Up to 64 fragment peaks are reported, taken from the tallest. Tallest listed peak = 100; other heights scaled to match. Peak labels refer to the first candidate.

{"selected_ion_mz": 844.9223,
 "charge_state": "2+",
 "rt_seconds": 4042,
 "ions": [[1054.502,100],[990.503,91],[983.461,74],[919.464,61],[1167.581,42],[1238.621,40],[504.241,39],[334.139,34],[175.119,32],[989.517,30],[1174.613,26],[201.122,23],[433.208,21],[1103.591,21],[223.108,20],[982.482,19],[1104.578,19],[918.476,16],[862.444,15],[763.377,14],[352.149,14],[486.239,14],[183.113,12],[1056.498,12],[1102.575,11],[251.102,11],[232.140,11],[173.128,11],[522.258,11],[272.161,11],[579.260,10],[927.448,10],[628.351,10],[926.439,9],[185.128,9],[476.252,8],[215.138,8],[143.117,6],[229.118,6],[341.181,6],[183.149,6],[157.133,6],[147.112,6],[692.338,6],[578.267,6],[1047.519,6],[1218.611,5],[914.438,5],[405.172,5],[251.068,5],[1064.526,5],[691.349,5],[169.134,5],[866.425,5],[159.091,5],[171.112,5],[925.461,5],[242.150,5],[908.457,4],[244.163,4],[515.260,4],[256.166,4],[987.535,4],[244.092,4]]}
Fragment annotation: 175.119 [y1], 232.140 [y2], 579.260 [y5], 692.338 [y6], 763.377 [y7], 926.439 [y8], 983.461 [y9], 1054.502 [y10], 1167.581 [y11], 1238.621 [y12], 251.102 [b2], 352.149 [b3], 522.258 [b5], 515.260 [y5-64], 862.444 [y8-64], 919.464 [y9-64], 990.503 [y10-64], 1174.613 [y12-64], 334.139 [b3-18], 433.208 [b4-18], 504.241 [b5-18], 908.457 [b9-18], 223.108 [a2], 143.117 [internal VA-28], 157.133 [internal AI-28], 171.112 [internal VA], 173.128 [internal TV-28], 183.113 [internal TV-18], 185.128 [internal AI], 201.122 [internal TV], 242.150 [internal IAG], 256.166 [internal AIA], 272.161 [internal TVA], 927.448 [y8 iso1]
Likeliest peptide: SYTVAIAGYALAQ(deam)M(ox)GR
Certainty: 95%
Other contenders: nothing close
Modified residues: deamidation on Q13 and oxidation on M14; Formula: C74H117N19O24S; Explained intensity: 75%; Order not shown by the fragments: S1-Y2, A12-M14

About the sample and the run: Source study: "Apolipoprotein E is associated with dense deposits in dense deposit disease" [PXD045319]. Organism of origin: Homo sapiens. Sample conditions: material: laser-microdissected glomeruli (FFPE kidney biopsy); clinical group: dense deposit disease. Proteins were proteolysed with trypsin.